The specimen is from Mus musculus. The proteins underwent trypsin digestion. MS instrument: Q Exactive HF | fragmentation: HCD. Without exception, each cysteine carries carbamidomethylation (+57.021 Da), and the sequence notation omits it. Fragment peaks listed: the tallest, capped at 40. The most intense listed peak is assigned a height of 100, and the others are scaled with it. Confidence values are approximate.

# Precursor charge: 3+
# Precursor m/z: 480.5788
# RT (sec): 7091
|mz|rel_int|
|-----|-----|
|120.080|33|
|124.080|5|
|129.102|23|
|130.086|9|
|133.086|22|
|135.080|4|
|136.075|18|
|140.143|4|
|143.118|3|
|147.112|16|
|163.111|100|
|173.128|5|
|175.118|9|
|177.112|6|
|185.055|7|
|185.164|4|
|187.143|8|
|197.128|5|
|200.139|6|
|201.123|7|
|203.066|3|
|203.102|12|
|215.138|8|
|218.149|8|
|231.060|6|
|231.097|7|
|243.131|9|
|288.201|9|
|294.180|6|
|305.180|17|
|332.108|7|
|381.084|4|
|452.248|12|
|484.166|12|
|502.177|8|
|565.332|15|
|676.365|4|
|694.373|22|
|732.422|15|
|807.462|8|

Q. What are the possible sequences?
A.
#1 DDTSTILELFSAK	0.99

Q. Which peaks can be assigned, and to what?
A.
F immonium: 120.080
y1-H2O: 129.102
y6: 694.373
y3: 305.180
y1: 147.112
y5: 565.332
y4: 452.248
y1-NH3: 130.086
y7: 807.462
y2: 218.149
b5-H2O: 502.177
b3: 332.108
y2-NH3: 201.123
b2: 231.060
y2-H2O: 200.139
y6-H2O: 676.365
a2: 203.066

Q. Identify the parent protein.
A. Titin (Ttn, A2ASS6), residues 5707 to 5719.

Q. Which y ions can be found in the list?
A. y1, y2, y3, y4, y5, y6 and y7.

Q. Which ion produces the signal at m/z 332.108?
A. That's b3 at m/z 332.108, in other words the first 3 residues (DDT), charge 1+.